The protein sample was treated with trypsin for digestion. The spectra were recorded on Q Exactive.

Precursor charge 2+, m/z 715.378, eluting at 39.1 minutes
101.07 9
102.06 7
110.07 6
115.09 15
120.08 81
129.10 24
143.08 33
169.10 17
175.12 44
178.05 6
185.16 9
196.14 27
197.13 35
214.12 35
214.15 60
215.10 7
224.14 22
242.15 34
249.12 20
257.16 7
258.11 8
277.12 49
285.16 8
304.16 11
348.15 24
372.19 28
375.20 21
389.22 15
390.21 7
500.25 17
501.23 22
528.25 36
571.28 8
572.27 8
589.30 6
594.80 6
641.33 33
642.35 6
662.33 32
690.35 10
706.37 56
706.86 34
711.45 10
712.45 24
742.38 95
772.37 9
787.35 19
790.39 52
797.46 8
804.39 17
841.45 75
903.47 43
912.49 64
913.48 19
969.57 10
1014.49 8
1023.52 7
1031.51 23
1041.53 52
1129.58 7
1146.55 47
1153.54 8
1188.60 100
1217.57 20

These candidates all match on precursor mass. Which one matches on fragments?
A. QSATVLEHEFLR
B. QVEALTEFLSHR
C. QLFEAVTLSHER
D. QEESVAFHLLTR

Option C.

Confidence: very high
Peak assignments:
mz,ion
101.07,a1
102.06,imm E
110.07,imm H
120.08,imm F
175.12,y1
214.15,a2
224.14,b2-H2O
242.15,b2
249.12,internal-FE-CO
277.12,internal-FE
304.16,y2
348.15,internal-FEA
372.19,b3-NH3
389.22,b3
500.25,b4-H2O
501.23,b4-NH3
528.25,y4
571.28,b5-H2O
572.27,b5-NH3
589.30,b5
594.80,y10(2+)
641.33,y5
642.35,y11-H2O(2+)
706.37,parent-H2O(2+)
706.86,parent-NH3(2+)
742.38,y6
772.37,b7-NH3
841.45,y7
912.49,y8
1023.52,y9-H2O
1041.53,y9
1188.60,y10
Probably co-isolated: AAAADQLQTWAER (2+, m/z 715.85): b2 143.08, b3 214.12, b4 285.16, y3 375.20, y5 662.33, y6 790.39, y7 903.47, y9 1146.55